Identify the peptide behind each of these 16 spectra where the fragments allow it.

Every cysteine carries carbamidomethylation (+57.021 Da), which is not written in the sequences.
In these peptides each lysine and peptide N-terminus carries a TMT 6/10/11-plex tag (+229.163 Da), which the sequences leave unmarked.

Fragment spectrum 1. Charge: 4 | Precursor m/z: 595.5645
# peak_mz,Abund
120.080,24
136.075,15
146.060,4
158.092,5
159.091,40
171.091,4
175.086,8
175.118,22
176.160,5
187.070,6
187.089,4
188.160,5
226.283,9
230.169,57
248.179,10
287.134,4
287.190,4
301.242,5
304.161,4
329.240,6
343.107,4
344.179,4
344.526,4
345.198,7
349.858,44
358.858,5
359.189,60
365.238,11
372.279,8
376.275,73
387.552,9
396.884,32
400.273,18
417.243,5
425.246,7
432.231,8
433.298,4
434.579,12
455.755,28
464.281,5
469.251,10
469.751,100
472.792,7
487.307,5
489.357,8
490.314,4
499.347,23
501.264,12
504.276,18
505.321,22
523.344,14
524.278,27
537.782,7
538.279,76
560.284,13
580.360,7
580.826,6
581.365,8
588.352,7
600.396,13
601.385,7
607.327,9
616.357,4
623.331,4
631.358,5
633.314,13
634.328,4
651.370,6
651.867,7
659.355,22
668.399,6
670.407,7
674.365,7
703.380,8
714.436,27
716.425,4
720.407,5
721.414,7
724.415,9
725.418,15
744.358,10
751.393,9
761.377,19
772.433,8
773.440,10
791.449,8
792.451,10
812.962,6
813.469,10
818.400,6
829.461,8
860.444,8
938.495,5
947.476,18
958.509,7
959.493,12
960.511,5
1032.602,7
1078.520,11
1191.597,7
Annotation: none
Best match: no peptide assigned
Precursor neutral mass: 2378.229 Da

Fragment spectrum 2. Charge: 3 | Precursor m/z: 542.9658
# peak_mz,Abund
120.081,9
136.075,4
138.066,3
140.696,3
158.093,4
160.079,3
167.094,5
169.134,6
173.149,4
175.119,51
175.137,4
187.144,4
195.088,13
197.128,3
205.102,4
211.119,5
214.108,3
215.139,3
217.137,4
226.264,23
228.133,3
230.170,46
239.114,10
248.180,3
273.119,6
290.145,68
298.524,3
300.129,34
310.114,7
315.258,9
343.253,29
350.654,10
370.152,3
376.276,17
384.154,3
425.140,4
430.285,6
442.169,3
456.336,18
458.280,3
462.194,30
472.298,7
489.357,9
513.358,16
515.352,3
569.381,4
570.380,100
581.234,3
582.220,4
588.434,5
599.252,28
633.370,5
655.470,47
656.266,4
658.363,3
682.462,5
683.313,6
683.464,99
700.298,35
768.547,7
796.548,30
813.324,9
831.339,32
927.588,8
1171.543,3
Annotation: none
Best match: no peptide assigned
Precursor neutral mass: 1625.876 Da

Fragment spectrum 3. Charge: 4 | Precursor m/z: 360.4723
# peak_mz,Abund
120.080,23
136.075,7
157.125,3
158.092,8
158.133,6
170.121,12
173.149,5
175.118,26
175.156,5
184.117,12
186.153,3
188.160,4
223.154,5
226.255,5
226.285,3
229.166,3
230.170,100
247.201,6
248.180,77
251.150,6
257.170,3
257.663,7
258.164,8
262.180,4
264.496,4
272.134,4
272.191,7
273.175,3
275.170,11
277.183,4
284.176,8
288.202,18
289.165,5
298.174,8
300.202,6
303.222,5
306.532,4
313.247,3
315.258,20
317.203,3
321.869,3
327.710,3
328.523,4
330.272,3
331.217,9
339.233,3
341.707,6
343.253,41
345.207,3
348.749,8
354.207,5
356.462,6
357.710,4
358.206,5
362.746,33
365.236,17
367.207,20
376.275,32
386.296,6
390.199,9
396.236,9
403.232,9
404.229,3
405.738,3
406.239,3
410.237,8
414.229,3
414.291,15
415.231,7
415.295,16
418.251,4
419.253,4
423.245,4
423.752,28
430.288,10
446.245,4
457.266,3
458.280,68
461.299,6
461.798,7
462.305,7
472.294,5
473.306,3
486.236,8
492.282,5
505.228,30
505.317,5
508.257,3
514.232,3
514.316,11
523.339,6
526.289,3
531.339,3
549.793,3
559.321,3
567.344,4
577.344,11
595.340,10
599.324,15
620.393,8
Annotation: none
Best match: unidentified
Precursor neutral mass: 1437.860 Da

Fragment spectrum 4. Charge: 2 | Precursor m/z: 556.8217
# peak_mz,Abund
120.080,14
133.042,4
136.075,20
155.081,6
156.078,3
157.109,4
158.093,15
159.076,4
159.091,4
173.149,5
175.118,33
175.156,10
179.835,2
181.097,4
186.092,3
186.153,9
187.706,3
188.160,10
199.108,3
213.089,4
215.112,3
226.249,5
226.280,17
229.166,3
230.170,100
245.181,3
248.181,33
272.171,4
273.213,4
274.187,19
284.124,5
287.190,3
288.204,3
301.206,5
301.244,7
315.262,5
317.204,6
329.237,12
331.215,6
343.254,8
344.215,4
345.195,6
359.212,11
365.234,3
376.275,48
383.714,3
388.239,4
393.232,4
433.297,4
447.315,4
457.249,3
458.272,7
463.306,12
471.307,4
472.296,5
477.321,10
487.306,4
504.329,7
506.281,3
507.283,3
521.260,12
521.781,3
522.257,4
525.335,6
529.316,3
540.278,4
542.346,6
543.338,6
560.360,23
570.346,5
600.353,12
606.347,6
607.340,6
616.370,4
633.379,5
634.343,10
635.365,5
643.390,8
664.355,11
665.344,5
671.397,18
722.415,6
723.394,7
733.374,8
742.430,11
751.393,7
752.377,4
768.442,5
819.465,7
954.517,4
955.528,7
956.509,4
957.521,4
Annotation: none
Best match: not identified
Precursor neutral mass: 1111.629 Da

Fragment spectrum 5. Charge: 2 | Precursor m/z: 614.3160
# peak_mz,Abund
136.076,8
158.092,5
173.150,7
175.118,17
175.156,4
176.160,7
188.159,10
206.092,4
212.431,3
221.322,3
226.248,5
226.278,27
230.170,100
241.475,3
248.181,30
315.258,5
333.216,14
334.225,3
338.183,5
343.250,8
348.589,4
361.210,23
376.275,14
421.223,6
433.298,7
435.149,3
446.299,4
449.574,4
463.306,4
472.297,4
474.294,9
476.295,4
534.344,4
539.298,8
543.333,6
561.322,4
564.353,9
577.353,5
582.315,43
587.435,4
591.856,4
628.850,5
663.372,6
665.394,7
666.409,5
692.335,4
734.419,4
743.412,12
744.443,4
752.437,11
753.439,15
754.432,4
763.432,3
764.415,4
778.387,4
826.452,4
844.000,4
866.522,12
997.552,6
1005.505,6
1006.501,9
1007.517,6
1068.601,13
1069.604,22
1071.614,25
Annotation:
ion	m/z
y1	175.118
y2	338.183
b1	343.250
b2	472.297
b3	543.333
b5	743.412
y1-NH3	158.092
y6-CH4SO	692.335
b6-CH4SO	826.452
a1	315.258
precursor-CH4SO++	582.315
imm Y	136.076
tag ion	230.170
Best match: LEAAEM[Oxidation]YR
Conf.: 0.80
Not ruled out: anything else, probability 0.20
Precursor neutral mass: 1226.617 Da

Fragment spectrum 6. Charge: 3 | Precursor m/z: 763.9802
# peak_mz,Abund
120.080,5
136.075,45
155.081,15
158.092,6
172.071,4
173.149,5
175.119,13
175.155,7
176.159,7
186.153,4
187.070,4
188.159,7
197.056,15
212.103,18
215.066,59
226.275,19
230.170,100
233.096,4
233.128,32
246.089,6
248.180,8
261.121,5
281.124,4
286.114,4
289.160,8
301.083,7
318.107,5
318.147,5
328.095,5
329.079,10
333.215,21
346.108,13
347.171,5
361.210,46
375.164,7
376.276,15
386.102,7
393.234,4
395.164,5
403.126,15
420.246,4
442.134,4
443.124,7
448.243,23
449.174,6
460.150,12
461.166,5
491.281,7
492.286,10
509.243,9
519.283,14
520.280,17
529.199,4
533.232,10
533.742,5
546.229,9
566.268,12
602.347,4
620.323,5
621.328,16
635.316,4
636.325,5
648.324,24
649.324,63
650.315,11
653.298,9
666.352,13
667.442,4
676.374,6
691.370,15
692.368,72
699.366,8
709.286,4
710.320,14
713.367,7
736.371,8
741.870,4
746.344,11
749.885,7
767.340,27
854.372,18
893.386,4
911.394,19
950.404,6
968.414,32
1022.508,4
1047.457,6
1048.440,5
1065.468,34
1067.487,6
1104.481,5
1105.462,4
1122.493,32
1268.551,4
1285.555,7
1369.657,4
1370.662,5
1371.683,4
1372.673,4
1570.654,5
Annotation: none
Best match: not identified
Precursor neutral mass: 2288.919 Da

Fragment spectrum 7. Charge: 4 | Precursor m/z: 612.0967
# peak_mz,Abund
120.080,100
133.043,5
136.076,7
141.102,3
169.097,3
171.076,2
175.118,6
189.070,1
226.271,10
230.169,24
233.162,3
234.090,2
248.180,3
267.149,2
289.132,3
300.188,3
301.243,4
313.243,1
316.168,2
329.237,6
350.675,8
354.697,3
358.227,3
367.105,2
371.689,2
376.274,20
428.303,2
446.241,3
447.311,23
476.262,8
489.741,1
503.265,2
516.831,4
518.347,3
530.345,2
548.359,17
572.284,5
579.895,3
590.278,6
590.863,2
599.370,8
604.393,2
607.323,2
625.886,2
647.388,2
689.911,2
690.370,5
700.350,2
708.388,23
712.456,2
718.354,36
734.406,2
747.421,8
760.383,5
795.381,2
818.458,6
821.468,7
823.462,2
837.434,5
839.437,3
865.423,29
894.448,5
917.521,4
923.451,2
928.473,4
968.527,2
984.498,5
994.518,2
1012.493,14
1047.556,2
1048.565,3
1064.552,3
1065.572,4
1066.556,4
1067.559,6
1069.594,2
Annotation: none
Best match: unidentified
Precursor neutral mass: 2444.358 Da

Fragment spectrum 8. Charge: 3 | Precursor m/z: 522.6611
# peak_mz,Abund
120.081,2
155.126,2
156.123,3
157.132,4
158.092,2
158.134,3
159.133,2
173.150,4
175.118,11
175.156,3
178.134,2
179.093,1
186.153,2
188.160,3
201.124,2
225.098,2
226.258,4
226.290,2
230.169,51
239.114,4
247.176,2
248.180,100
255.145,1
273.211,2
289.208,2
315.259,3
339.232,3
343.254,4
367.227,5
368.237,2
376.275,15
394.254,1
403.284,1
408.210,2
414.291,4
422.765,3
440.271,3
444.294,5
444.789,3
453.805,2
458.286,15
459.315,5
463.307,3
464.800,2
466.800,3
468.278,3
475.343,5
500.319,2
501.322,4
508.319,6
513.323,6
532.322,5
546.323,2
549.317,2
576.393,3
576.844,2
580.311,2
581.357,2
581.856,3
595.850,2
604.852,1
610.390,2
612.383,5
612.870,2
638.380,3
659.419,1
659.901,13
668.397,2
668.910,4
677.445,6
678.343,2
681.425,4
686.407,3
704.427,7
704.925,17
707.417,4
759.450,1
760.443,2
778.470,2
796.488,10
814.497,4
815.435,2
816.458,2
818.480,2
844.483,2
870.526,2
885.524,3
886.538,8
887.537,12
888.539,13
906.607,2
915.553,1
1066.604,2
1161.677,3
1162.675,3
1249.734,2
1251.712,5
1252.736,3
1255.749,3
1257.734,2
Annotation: none
Best match: none found
Precursor neutral mass: 1564.961 Da

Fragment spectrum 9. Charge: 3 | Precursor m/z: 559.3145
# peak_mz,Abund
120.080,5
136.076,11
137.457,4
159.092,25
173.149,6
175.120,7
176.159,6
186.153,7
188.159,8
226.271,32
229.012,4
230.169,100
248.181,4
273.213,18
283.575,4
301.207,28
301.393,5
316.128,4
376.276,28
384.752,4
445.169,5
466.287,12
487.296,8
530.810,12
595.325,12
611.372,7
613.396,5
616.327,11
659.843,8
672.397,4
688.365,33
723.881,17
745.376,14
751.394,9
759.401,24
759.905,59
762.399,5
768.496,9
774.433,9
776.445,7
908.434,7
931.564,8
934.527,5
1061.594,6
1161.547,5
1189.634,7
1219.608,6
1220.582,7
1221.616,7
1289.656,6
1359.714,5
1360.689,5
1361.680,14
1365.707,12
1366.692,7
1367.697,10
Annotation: none
Best match: not identified
Precursor neutral mass: 1674.922 Da

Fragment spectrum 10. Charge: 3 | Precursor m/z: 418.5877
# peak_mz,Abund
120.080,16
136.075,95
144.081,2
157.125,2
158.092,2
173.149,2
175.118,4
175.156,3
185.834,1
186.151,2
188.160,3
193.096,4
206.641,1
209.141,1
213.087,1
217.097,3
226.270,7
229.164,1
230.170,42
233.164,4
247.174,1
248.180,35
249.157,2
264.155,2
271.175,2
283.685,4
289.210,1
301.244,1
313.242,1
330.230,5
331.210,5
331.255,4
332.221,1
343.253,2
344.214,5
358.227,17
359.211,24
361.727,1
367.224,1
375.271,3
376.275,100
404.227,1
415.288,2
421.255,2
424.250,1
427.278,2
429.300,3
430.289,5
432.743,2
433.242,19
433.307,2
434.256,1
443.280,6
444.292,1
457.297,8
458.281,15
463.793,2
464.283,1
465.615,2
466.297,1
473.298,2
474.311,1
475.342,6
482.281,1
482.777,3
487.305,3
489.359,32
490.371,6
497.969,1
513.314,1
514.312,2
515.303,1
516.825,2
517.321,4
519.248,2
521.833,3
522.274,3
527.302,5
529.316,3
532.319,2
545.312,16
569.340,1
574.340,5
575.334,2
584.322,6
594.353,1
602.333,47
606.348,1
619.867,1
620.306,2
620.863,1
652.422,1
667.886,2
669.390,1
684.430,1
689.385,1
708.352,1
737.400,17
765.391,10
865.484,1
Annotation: none
Best match: no confident match
Precursor neutral mass: 1252.741 Da

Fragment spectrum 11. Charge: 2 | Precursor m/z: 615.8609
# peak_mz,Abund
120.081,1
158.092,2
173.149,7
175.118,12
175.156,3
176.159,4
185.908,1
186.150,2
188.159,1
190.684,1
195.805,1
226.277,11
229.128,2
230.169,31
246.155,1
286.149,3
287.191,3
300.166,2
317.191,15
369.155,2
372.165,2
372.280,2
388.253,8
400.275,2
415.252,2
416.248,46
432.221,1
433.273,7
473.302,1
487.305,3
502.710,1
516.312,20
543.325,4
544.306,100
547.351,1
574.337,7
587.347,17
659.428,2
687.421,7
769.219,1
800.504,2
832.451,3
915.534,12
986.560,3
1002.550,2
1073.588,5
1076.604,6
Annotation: none
Best match: no confident match
Precursor neutral mass: 1229.707 Da

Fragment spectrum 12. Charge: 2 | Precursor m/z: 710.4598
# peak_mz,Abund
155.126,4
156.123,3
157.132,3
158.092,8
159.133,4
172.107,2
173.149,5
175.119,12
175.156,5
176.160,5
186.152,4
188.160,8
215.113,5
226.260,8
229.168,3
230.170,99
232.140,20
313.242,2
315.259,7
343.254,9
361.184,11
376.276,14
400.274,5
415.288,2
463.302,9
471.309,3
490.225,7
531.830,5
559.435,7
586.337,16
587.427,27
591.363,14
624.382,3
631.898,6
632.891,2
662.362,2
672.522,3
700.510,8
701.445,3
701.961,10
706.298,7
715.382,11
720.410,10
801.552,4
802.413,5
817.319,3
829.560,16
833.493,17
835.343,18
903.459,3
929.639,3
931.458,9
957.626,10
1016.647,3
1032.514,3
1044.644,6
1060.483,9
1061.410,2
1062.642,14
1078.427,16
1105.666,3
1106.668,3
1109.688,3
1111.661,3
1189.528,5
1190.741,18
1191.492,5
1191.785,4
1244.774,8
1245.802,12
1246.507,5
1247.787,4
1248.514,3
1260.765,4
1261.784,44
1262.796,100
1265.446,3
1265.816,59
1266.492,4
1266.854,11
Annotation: none
Best match: not identified
Precursor neutral mass: 1418.905 Da

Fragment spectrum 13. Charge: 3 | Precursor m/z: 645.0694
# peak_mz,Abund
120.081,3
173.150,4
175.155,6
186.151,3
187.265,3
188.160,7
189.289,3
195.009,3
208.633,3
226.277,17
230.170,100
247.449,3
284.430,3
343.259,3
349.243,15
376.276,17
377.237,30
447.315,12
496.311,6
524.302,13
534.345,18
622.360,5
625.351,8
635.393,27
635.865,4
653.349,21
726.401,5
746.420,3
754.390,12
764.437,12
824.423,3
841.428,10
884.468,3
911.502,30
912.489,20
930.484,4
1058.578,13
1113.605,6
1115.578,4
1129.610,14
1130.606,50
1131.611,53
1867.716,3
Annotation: none
Best match: no reliable match
Precursor neutral mass: 1932.186 Da

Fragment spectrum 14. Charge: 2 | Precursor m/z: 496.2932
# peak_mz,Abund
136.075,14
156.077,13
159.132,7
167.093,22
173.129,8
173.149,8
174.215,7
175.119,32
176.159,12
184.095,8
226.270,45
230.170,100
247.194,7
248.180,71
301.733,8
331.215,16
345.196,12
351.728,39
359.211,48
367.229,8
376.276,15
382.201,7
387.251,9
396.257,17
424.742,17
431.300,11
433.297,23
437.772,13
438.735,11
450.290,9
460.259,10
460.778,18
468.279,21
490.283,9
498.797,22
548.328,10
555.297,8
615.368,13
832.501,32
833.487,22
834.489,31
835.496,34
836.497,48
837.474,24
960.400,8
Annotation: none
Best match: unknown
Precursor neutral mass: 990.572 Da

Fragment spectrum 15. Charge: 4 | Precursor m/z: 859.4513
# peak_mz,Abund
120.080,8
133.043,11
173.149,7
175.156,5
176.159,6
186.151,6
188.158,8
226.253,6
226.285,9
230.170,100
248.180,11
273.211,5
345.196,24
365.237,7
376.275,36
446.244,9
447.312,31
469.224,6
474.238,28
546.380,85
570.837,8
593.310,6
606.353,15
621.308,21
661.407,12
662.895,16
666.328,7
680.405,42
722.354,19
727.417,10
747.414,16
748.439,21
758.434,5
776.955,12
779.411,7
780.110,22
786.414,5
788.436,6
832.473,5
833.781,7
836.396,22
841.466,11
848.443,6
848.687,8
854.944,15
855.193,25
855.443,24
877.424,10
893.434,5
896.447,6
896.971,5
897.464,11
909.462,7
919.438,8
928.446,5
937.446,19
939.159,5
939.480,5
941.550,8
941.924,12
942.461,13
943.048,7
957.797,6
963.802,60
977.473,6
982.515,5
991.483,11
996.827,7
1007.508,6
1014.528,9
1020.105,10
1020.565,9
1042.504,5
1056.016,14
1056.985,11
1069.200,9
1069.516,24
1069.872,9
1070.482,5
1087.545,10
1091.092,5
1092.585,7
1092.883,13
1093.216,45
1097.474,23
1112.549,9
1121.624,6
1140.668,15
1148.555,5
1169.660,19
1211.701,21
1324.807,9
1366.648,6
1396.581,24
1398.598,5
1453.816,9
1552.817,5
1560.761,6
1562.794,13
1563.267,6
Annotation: none
Best match: no confident match
Precursor neutral mass: 3433.776 Da

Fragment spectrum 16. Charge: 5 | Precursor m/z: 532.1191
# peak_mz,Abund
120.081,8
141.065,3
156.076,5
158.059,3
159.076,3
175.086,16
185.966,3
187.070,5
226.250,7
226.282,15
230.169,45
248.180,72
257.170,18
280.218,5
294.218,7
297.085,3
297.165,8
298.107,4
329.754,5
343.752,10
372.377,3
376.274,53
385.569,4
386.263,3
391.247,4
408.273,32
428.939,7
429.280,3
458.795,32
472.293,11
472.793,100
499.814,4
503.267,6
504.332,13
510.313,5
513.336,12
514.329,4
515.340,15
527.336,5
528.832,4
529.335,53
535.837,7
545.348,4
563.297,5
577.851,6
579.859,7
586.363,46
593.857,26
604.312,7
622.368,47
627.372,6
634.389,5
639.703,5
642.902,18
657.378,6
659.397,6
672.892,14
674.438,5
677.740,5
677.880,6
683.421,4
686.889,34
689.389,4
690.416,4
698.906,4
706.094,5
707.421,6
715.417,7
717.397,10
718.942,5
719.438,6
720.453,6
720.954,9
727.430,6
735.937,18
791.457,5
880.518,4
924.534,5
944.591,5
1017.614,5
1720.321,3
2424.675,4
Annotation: none
Best match: unidentified
Precursor neutral mass: 2655.559 Da

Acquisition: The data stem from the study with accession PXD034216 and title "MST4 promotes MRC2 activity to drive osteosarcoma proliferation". The sample material stems from Homo sapiens. Conditions of this sample: strain: SaOS-2; material: osteosarcoma cells; tmt mix: MST4 overexpression and empty vector control, three replicates each. Enzyme used for proteolysis: trypsin. Fragmentation was carried out by HCD, with Orbitrap Fusion as the instrument.